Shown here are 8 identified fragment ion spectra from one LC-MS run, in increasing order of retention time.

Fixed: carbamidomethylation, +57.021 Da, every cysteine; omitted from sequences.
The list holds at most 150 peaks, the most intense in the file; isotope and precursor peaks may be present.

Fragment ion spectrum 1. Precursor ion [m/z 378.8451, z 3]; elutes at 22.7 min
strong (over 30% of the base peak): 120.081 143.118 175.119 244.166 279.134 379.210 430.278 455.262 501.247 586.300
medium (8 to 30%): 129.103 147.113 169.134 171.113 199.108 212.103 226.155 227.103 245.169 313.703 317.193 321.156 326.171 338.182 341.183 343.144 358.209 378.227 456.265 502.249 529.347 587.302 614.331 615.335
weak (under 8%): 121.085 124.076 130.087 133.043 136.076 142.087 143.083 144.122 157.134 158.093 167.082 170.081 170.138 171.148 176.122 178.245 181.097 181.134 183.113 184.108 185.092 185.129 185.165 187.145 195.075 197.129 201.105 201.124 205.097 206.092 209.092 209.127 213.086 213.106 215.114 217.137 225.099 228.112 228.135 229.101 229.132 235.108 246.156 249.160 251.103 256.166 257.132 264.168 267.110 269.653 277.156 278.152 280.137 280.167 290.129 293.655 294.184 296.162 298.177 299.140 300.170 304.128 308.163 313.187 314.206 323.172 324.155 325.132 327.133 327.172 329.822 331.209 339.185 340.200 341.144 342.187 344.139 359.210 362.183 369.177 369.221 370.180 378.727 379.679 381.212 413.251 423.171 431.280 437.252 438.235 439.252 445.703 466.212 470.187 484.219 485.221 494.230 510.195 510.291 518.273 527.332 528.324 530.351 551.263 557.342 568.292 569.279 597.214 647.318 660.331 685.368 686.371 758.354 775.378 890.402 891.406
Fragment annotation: imm. F 120.081 | imm. F M+1 121.085 | y1-H2O 129.103 | y1-NH3 130.087 | y1 147.113 | a2 217.137 | y2-NH3 277.156 | y2 294.184 | y8 3+ 329.822 | y3 381.212 | y7 2+ 445.703 | y8 2+ 494.230 | y4-NH3 501.247 | y4-NH3 M+1 502.249 | y4 518.273 | y5 647.318 | y6-NH3 758.354 | y6 775.378 | y7 890.402 | y7 M+1 891.406
Potential peptides:
#1 FPDQEHSFK - 90%
Molecular formula: C52H71N13O16; Monoisotopic mass: 1133.5142 Da; Precursor error: -0.6 ppm; Order not fixed by the main ion series: none
Likely also present: LDPVVGR (2+), giving y1 175.119 | b3 326.171 | y3 331.209 | y4 430.278 | y5 527.332

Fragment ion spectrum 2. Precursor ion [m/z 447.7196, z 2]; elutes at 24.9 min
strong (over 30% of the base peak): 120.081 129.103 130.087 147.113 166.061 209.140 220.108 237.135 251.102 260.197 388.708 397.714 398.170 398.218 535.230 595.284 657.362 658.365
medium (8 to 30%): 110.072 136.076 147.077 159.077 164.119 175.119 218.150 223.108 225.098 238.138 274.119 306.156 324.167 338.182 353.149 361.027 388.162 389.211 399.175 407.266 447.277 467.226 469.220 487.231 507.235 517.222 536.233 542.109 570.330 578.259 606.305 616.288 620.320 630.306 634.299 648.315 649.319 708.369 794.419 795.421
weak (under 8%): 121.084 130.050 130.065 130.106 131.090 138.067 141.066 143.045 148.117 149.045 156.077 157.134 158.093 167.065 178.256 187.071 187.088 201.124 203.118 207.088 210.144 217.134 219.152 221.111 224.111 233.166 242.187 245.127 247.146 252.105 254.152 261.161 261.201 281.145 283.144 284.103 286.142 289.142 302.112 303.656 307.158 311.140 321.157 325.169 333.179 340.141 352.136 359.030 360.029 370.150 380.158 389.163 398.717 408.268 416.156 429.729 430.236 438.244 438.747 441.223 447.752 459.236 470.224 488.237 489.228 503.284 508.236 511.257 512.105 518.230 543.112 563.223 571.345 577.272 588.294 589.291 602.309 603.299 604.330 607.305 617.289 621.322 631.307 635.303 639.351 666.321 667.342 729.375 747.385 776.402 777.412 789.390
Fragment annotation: imm. Y 136.076 | y1-NH3 158.093 | a2 159.077 | y1 175.119 | b2 187.071 | y4-H2O 2+ 289.142 | y2-NH3 321.157 | y2 338.182 | y3 467.226 | y4-H2O 577.272 | y4-NH3 578.259 | y4 595.284 | y5 708.369
Potential peptides:
#1 DAIQEYR - 90%
Molecular formula: C38H59N11O14; Monoisotopic mass: 893.4243 Da; Precursor error: +0.4 ppm; Order not fixed by the main ion series: D1-A2
Likely also present: VHSYFLK (2+), giving y1 147.113 | b2 237.135 | y2 260.197 | b3 324.167 | y3 407.266 | b4 487.231 | y4 570.330 | b5 634.299 | y5 657.362 | b6 747.385 | y6 794.419

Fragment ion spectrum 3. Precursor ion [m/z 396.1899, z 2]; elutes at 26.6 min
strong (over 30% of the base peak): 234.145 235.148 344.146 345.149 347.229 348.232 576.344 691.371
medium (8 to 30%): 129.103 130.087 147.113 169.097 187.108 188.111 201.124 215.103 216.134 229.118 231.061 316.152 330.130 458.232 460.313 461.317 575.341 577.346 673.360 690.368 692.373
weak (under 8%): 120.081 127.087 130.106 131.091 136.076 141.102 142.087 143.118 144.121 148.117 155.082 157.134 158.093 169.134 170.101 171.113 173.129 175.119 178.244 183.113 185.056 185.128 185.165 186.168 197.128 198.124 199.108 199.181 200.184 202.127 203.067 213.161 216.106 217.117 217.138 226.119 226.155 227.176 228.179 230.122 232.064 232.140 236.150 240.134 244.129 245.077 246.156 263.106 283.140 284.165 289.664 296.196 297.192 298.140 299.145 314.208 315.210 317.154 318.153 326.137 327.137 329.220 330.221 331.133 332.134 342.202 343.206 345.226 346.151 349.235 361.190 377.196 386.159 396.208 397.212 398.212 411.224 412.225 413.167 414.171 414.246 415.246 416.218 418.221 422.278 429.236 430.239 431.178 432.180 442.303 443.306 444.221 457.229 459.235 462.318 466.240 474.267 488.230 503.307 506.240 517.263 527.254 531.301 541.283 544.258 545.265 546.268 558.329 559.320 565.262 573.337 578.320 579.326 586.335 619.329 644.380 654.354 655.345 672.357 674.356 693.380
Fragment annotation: y1-NH3 158.093 | y1 175.119 | y2 246.156 | y3 377.196 | y4-H2O 488.230 | y4 506.240 | y5 619.329
Potential peptides:
#1 DGLEMAR - 90%
Molecular formula: C31H54N10O12S; Monoisotopic mass: 790.3643 Da; Precursor error: +1.1 ppm; Order not fixed by the main ion series: D1-G2
Likely also present: VDDILSK (2+), giving y1 147.113 | b2 215.103 | y2 234.145 | b3 330.130 | y3 347.229 | y4 460.313 | y5 575.341 | y6 690.368

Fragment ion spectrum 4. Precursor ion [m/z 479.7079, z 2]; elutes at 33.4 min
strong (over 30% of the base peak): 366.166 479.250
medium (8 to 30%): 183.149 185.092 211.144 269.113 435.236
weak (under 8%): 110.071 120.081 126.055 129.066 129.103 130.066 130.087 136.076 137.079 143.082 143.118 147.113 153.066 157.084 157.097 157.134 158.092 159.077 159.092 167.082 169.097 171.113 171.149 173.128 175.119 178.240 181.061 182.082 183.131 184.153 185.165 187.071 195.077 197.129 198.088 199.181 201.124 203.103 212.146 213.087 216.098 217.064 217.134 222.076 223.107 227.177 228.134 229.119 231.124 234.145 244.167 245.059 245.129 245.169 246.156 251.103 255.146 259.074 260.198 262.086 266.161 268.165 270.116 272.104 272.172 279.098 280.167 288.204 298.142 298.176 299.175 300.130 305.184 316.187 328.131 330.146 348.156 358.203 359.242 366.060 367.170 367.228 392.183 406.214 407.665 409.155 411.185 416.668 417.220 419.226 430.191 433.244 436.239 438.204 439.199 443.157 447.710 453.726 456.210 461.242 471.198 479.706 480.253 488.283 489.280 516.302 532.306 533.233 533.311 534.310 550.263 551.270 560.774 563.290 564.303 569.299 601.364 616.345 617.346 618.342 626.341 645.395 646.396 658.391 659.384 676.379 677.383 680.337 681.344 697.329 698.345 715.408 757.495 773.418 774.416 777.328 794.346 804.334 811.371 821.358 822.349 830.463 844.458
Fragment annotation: imm. F 120.081 | imm. Y 136.076 | imm. Y M+1 137.079 | y1-NH3 158.092 | y1 175.119 | b2-CH4SO 198.088 | b2-NH3 245.059 | y2-NH3 255.146 | b2 262.086 | y2 272.172 | b3 409.155 | y3 435.236 | y3 M+1 436.239 | precursor-CH4SO 2+ 447.710 | precursor-NH3 2+ 471.198 | precursor 2+ 479.706 | y4-NH3 533.233 | y4 550.263 | y4 M+1 551.270 | y5 697.329 | y6-NH3 794.346 | y6 811.371
Potential peptides:
#1 M(ox)NFDYPR - 90%
Molecular formula: C42H59N11O13S; Monoisotopic mass: 957.4015 Da; Precursor error: -0.2 ppm; Order not fixed by the main ion series: none
Likely also present: KHPAEILLINASK (3+), giving y1 147.113 | y2 234.145 | b2 266.161 | y3 305.184 | y4 419.226 | y5 532.306 | b5 563.290 | y6 645.395 | b6 676.379

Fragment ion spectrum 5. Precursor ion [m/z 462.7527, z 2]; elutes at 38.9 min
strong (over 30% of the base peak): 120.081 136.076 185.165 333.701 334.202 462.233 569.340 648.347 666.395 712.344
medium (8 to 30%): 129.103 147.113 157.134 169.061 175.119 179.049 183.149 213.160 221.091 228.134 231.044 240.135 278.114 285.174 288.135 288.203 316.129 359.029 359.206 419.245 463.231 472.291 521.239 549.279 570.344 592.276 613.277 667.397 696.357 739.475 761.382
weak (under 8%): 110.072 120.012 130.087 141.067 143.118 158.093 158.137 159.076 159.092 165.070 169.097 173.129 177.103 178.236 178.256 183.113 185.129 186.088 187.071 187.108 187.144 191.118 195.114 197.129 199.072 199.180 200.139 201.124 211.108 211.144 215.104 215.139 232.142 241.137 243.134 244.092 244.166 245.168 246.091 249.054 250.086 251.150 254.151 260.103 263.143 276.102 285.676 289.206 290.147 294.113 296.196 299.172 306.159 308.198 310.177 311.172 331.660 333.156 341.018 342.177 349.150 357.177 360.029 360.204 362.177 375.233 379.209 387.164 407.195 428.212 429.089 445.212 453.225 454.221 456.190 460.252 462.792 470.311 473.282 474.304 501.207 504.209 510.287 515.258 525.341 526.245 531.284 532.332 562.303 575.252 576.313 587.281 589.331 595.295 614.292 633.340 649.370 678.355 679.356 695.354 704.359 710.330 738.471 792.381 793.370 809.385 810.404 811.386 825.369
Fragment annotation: imm. F 120.081 | y1-NH3 158.093 | y1 175.119 | a2 185.165 | b2 213.160 | y2 232.142 | y3 379.209 | y4 526.245 | y5-CH4SO 549.279 | y5 613.277 | y6-CH4SO 648.347 | y6 712.344
Potential peptides:
#1 VLVSM(ox)FGR - 98%
Molecular formula: C41H69N11O11S; Monoisotopic mass: 923.4899 Da; Precursor error: +1.1 ppm; Order not fixed by the main ion series: V1-L2

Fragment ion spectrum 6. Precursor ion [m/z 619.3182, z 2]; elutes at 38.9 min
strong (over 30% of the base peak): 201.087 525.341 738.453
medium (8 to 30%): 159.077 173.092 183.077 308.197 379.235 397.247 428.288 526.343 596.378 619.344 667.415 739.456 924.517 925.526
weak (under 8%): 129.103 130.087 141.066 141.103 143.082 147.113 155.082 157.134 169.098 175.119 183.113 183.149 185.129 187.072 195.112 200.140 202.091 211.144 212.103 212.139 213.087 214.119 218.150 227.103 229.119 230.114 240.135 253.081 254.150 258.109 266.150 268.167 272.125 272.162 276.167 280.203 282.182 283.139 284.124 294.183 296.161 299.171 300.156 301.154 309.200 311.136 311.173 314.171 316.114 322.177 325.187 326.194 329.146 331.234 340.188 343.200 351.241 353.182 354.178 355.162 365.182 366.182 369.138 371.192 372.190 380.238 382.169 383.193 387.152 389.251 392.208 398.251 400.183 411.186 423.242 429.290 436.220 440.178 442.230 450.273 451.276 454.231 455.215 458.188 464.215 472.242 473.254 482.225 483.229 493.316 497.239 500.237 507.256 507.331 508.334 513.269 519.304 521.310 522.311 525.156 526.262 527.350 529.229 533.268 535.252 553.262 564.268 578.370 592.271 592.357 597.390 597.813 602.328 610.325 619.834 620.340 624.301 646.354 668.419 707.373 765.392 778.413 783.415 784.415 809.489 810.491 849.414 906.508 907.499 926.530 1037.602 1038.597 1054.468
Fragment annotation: y1 175.119 | b2 213.087 | y2 276.167 | b6 2+ 353.182 | y6 2+ 392.208 | b4 455.215 | y8 2+ 513.269 | y4 533.268 | b5 592.271 | y5 646.354 | y6 783.415 | y6 M+1 784.415
Potential peptides:
#1 (pyro)-QTELHLQETR - 90%
Molecular formula: C52H84N16O19; Monoisotopic mass: 1236.6099 Da; Precursor error: +9.7 ppm; Order not fixed by the main ion series: Q1-T2, E3-L4, Q7-E8
Likely also present: EALDAAAAPPIAK (2+), giving y1 147.113 | b2 201.087 | y2 218.150 | b3 314.171 | y3 331.234 | y4 428.288 | b5 500.237 | y5 525.341 | y6 596.378 | y7 667.415 | y8 738.453 | y9 809.489 | y10 924.517 | y11 1037.602

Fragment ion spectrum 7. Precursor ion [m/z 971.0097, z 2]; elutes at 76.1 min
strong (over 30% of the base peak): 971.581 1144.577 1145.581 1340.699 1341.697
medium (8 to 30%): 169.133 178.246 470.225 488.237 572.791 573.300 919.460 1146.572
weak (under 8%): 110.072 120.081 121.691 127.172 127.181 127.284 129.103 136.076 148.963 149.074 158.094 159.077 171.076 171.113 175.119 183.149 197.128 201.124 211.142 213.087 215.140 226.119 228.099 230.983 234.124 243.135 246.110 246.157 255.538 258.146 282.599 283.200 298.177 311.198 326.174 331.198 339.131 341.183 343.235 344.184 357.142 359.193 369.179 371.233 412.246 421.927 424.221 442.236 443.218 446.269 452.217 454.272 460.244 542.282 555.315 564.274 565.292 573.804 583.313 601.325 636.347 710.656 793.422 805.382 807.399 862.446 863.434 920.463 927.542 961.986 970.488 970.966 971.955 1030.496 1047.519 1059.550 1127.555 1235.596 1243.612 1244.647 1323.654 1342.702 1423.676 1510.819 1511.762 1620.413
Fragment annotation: imm. Y 136.076 | y1-NH3 158.094 | internal-PV-CO 169.133 | internal-GL 171.113 | y1 175.119 | internal-PV 197.128 | a2 215.140 | internal-PQ 226.119 | internal-TSG-H2O 228.099 | b2 243.135 | internal-TSG 246.110 | internal-SGL 258.146 | b3-H2O 326.174 | b3 344.184 | internal-TSGL 359.193 | a5 460.244 | b5-H2O 470.225 | b5 488.237 | y10-NH3 2+ 564.274 | y10 2+ 572.791 | b6-H2O 583.313 | b6 601.325 | y5 636.347 | y7 862.446 | y8 919.460 | y8 M+1 920.463 | y9-NH3 1030.496 | y9 1047.519 | y10-NH3 1127.555 | y10 1144.577 | y10 M+1 1145.581 | y12-NH3 1323.654 | y12 1340.699 | y12 M+1 1341.697 | y12 M+2 1342.702 | y14 1510.819
Potential peptides:
#1 LETSGLPVPQGPENLAYR - 99%
Molecular formula: C86H137N23O28; Monoisotopic mass: 1940.0003 Da; Precursor error: +2.3 ppm; Order not fixed by the main ion series: L1-E2, P7-V8, P12-E13, N14-Y17

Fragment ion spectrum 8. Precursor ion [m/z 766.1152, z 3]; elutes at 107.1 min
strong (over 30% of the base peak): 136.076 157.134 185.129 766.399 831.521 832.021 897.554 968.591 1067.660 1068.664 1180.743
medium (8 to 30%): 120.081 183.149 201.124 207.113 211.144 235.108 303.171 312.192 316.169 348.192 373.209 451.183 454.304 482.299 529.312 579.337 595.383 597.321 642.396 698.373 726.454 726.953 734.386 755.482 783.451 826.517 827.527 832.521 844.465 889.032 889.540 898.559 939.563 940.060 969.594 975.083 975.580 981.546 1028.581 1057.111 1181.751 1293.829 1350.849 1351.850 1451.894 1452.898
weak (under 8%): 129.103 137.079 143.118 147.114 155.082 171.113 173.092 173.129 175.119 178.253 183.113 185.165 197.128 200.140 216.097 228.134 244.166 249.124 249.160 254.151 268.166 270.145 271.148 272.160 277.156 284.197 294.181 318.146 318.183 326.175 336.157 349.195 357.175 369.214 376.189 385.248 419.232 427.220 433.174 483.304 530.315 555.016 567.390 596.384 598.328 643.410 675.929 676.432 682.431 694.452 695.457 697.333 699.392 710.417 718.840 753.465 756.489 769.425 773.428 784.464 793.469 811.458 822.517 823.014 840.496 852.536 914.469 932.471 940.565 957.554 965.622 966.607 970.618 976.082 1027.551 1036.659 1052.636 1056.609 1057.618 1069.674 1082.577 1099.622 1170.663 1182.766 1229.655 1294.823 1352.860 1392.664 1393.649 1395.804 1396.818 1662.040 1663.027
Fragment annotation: y1-H2O 129.103 | imm. Y 136.076 | imm. Y M+1 137.079 | y1 147.114 | internal-AT-H2O 155.082 | a2 157.134 | internal-AT 173.092 | internal-PL-CO 183.149 | b2 185.129 | internal-YA-CO 207.113 | internal-PL 211.144 | internal-YA 235.108 | internal-LY-CO 249.160 | internal-LTG-H2O 254.151 | internal-LTG 272.160 | internal-LY 277.156 | internal-GLI 284.197 | internal-PLT-H2O 294.181 | internal-PLT 312.192 | internal-YAT-H2O 318.146 | internal-YAT 336.157 | b3 348.192 | b3 M+1 349.195 | internal-PLTG 369.214 | y3 373.209 | internal-LTGL 385.248 | b4 419.232 | internal-TDPL 427.220 | internal-YATD 451.183 | internal-PLTGL 482.299 | internal-PLTGL M+1 483.304 | y4 529.312 | y4 M+1 530.315 | internal-PLTGLI 595.383 | internal-PLTGLI M+1 596.384 | y5 642.396 | y13 2+ 675.929 | y13 2+ M+1 676.432 | y14 2+ 726.454 | y14 2+ M+1 726.953 | y6 755.482 | y6 M+1 756.489 | y16-H2O 2+ 822.517 | y16-NH3 2+ 823.014 | y7 826.517 | y7 M+1 827.527 | y16 2+ 831.521 | y16 2+ M+1 832.021 | y16 2+ M+2 832.521 | y17 2+ 889.032 | y17 2+ M+1 889.540 | y8 897.554 | y8 M+1 898.559 | y18 2+ 939.563 | y18 2+ M+1 940.060 | y18 2+ M+2 940.565 | y9 968.591 | y9 M+1 969.594 | y19 2+ 975.083 | y19 2+ M+1 975.580 | y19 2+ M+2 976.082 | y20 2+ 1056.609 | y20 2+ M+1 1057.111 | y20 2+ M+2 1057.618 | y10 1067.660 | y10 M+1 1068.664 | y10 M+2 1069.674 | y11 1180.743 | y11 M+1 1181.751 | y12 1293.829 | y12 M+1 1294.823 | y13 1350.849 | y13 M+1 1351.850 | y13 M+2 1352.860 | y14 1451.894 | y14 M+1 1452.898 | y16 1662.040
Potential peptides:
#1 ALYATDPLTGLIVAAALIRPEK - 99%
Molecular formula: C106H178N26O30; Monoisotopic mass: 2295.3202 Da; Precursor error: +1.5 ppm; Order not fixed by the main ion series: A1-L2, P7-L8, P20-E21
Likely also present: AVMDELMDYFTGMTLPAHVR (3+), giving b2 171.113 | y1 175.119 | y5 579.337 | y7 793.469 | y10 1082.577 | y11 1229.655

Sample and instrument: Organism: Moorella thermoacetica ATCC 39073. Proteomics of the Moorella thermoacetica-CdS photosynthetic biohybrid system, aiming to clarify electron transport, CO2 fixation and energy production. Sample details: strain: ATCC 39073. Protease used: trypsin. Instrument = Orbitrap Fusion Lumos; fragmentation = HCD.